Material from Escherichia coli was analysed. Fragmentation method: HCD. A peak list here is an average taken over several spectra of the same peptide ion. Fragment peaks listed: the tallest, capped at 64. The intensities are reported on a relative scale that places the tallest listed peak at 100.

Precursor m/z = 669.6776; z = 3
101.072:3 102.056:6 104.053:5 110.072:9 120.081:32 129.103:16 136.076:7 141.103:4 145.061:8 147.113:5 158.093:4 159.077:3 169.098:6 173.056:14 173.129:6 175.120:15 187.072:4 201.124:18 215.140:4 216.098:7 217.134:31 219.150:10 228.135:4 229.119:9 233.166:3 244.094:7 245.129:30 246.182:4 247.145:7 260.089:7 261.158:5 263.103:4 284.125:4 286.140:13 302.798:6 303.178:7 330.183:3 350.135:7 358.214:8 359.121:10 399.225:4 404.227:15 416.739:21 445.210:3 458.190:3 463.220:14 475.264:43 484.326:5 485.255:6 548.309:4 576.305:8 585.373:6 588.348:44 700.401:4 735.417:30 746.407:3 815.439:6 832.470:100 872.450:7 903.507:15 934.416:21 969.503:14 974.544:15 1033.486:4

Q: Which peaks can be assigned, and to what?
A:
* 175.120 = y1 +R
* 303.178 = y3 +GA
* 404.227 = y4 +T
* 475.264 = y5 +A
* 588.348 = y6 +I
* 735.417 = y7 +F
* 832.470 = y8 +P
* 416.739 = y8²⁺
* 903.507 = y9 +A
* 974.544 = y10 +A
* 201.124 = b2 +LS
* 463.220 = b4 +FD
* 576.305 = b5 +I
* 934.416 = b8 +NED
* 1033.486 = b9 +V
* 158.093 = y1-NH3
* 815.439 = y8-NH3
* 330.183 = b3-H2O
* 445.210 = b4-H2O
* 173.129 = a2
* 548.309 = a5
* 141.103 = AP-CO internal
* 159.077 = TG internal
* 169.098 = AP internal
* 216.098 = NE-CO internal
* 217.134 = PF-CO internal
* 228.135 = IN internal
* 229.119 = DI internal
* 233.166 = FI-CO internal
* 244.094 = NE internal
* 245.129 = PF internal
* 261.158 = FI internal
* 263.103 = FD internal
* 286.140 = DVA internal
* 350.135 = SFD internal
* 358.214 = PFI internal
* 359.121 = NED internal
* 458.190 = NEDV internal
* 102.056 = immonium E
* 120.081 = immonium F

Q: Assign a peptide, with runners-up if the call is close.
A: {"LSFDINEDVAAPFIATGAR": "near certain, 99%"}

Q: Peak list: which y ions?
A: y1, y3, y4, y5, y6, y7, y8, y9 and y10.

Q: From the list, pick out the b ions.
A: b2, b4, b5, b8 and b9.

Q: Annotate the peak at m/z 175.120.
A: m/z 175.120: y1, the last residue (R), charge 1+.